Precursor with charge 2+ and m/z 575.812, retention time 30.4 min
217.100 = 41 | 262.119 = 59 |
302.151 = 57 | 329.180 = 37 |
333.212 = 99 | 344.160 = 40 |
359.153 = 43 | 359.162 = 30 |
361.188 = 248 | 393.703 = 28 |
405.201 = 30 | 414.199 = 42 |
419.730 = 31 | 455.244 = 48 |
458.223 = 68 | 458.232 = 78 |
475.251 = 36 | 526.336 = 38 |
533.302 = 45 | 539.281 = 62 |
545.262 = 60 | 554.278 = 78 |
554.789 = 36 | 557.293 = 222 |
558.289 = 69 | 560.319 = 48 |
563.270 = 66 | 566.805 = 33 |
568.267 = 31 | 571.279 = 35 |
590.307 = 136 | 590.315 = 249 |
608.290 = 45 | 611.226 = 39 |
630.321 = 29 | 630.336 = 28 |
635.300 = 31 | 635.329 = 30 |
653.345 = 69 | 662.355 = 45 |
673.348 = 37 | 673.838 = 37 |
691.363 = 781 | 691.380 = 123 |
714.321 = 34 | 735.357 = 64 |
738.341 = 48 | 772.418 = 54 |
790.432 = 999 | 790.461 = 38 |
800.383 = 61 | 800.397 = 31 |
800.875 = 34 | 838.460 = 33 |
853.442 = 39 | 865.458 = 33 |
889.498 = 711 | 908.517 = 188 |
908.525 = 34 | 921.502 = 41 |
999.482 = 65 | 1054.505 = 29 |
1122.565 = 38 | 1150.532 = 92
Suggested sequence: NFVVTGAEVSK
How sure: 99%
Modified residues: none
Theoretical neutral mass: 1149.6030 Da
Matched intensity: 55%
Cleavages seen: 5 of 10
Measured neutral mass: 1149.609 Da
Marked peaks: 262.12 -> b2 | 329.18 -> int. VTGA | 333.21 -> y3 | 344.16 -> b3-NH3 | 361.19 -> b3 | 566.81 -> parent-H2O 2+ | 590.32 -> y6 | 673.35 -> y7-H2O | 691.36 -> y7 | 772.42 -> y8-H2O | 790.43 -> y8 | 800.40 -> b8-H2O | 889.50 -> y9

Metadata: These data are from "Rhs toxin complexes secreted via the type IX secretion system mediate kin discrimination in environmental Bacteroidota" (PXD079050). The sample originates from Chryseobacterium nematophagum. The sample: material: culture supernatant (secreted proteins); genotype: wild type; time: overnight culture; extract: TCA precipitation. Enzyme used for proteolysis: trypsin. The mass spectrometer was timsTOF HT.